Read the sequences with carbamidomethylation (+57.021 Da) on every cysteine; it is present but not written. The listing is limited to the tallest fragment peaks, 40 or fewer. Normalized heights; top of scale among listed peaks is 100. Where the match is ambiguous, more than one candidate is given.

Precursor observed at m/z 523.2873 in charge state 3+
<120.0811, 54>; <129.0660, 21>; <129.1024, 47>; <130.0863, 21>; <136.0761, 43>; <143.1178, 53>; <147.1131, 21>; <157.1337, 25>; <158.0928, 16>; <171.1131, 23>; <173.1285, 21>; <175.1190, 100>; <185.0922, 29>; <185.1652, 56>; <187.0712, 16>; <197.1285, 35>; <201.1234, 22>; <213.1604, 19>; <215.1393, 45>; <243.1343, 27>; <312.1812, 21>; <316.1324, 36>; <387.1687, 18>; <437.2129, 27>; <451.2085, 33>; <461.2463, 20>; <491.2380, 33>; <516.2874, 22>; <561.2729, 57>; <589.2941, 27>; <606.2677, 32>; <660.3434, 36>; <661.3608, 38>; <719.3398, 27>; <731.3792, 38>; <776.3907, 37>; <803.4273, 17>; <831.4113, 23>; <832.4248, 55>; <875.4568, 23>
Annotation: 147.1131 is y1, 516.2874 is y6, 129.1024 is y1-H2O, 130.0863 is y1-NH3, 157.1337 is a2
Ranked matches:
- LAGASPATVAAAAAGSGPK | tentative, 60%
- something else | tentative, 40%

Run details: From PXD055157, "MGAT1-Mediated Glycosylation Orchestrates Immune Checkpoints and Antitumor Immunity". Derived from Homo sapiens. Recorded for this sample: strain: MDA-MB-468; material: cell lysate; extract: anti-Flag immunopurification, on-bead digest. Digestion protease: trypsin. The fragmentation method was HCD, and the measurements were made on Q Exactive Plus.